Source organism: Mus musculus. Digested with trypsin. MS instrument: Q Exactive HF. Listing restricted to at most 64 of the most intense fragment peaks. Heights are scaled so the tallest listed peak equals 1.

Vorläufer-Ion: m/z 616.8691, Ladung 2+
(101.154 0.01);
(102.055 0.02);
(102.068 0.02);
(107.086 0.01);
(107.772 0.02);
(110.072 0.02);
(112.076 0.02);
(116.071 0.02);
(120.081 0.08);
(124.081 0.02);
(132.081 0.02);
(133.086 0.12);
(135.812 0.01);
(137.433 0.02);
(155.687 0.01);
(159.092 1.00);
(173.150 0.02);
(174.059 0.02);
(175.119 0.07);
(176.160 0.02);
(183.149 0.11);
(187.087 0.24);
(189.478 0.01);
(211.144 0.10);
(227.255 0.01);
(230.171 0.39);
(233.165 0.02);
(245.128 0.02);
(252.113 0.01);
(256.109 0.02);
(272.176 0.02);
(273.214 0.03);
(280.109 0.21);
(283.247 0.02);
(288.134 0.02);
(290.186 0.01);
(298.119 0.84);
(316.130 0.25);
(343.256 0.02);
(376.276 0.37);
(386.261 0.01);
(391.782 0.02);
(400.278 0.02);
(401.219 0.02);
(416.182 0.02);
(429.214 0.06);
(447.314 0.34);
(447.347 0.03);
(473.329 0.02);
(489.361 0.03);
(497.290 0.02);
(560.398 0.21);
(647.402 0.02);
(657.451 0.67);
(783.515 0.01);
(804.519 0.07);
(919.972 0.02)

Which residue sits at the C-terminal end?
That is lysine (K).

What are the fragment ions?
376.28 [y1], 447.31 [y2], 560.40 [y3], 657.45 [y4], 804.52 [y5], 316.13 [b2], 429.21 [b3], 298.12 [b2-H2O], 102.06 [a1], 288.13 [a2], 401.22 [a3], 183.15 [int. PL-CO], 211.14 [int. PL], 245.13 [int. FP], 120.08 [imm(F)], 159.09 [imm(W)], 230.17 [cleaved tag]

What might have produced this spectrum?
{"[+42.0106]-SWLFPLAK[+229.1629]": 0.99}

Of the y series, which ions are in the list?
y1, y2, y3, y4 and y5.

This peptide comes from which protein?
Vacuolar protein sorting-associated protein 37A (Vps37a, Q8CHS8), residues 2 to 9.

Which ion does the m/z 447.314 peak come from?
The ion at m/z 447.314 is y2, corresponding to the last 2 residues (AK), charge 1+.